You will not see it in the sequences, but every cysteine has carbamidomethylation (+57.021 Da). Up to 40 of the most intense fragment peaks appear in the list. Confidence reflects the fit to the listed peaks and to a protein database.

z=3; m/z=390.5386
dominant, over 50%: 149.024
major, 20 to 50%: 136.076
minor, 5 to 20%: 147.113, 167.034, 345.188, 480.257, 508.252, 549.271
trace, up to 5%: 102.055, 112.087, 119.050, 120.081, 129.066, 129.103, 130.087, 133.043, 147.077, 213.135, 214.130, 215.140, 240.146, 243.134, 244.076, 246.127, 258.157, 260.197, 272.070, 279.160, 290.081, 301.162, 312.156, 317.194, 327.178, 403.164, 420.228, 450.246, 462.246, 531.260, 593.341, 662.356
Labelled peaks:
y1: 147.113
y2: 260.197
y3: 420.228
y4: 549.271
y5: 662.356
b2: 258.157
b3: 345.188
b4: 508.252
y1-H2O: 129.103
y1-NH3: 130.087
y4-H2O: 531.260
b2-H2O: 240.146
b3-H2O: 327.178
a3: 317.194
a4: 480.257
LEC internal: 403.164
E immonium: 102.055
R-NH3 immonium: 112.087
C(cam) immonium: 133.043
Y immonium: 136.076
Best hit: RTSYLECIK, probability 0.99
Modified residues: only the fixed ones
Calculated monoisotopic mass: 1168.5910 Da
Bond coverage: 7 of 8
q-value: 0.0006
Precursor neutral mass: 1168.594 Da
Order not fixed by the main ion series: R1-T2

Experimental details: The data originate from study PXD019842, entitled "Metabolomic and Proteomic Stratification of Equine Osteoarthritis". In terms of species, the sample is from Equus caballus. Conditions of this sample: material: synovial fluid; extract: native (no depletion). Proteolysis was carried out with trypsin. MS/MS acquired on Q Exactive.